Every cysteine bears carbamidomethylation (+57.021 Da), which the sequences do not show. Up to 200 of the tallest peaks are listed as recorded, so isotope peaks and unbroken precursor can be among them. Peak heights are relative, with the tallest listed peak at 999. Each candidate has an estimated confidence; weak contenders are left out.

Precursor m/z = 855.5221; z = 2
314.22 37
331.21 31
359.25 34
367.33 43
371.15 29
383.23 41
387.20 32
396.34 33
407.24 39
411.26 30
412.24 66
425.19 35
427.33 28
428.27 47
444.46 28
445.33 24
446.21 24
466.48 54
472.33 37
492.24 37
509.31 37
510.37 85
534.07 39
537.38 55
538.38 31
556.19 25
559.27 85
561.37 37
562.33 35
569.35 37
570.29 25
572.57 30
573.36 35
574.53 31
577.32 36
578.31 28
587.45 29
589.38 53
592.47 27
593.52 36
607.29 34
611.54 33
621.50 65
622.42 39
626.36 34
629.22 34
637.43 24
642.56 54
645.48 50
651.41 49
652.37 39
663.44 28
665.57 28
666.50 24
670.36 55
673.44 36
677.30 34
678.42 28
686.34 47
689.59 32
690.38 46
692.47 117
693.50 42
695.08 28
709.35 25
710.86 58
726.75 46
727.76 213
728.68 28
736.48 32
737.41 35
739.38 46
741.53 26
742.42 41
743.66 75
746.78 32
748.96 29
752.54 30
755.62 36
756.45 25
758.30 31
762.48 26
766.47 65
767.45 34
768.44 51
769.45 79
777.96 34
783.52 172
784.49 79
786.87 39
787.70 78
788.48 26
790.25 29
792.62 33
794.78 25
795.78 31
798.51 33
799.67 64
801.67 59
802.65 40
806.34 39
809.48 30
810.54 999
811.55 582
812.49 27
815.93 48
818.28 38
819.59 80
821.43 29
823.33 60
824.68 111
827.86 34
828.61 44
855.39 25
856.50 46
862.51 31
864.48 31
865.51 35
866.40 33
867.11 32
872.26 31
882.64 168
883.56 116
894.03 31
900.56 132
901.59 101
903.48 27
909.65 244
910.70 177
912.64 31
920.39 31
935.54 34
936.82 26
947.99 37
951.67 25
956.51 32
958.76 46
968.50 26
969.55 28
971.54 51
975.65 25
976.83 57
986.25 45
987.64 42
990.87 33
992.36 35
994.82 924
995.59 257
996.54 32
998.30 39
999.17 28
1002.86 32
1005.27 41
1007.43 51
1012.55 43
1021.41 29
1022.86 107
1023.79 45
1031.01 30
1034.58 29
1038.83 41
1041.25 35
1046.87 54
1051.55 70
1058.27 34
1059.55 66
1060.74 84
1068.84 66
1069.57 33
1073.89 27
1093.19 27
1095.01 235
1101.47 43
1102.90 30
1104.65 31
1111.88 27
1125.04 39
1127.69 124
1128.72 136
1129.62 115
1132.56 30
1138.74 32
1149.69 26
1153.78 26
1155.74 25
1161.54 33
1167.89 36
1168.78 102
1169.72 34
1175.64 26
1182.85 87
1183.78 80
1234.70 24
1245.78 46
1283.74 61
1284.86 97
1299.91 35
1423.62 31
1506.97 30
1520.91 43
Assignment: SLLLTCLVPAGLLALR
Probability correct: 99%
PTMs: only the fixed ones | Chemical formula: C78H140N20O20S | Precursor mass error: +1.3 ppm | Backbone bonds with an ion: 8 of 15 | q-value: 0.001 | Observed mass: 1709.030 Da | Order not shown by the fragments: S1-L3, P9-L12, A14-R16
Explained peaks: y3 (359.25), y4 (472.33), y8 (810.54), y9 (909.65), y10 (1022.86), y11 (1182.85), b3 (314.22), b4 (427.33), b8 (900.56), b5-H2O (510.37), b6-H2O (670.36), b7-H2O (783.52), b8-H2O (882.64), b7-H2O isotope (784.49), y8 isotope (811.55), b8-H2O isotope (883.56), y9 isotope (910.70), y10 isotope (1023.79), y11 isotope (1183.78)

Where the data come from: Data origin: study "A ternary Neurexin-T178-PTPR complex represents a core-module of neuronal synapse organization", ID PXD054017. Species listed for the study: Mus musculus and Rattus norvegicus. Conditions of this sample: material: brain membrane fraction; treatment: affinity purification with anti-NRX1A; method: Orbitrap Elite, CID top10. Proteins were digested with trypsin. Low-resolution MS/MS; allow 0.5 m/z on fragment masses.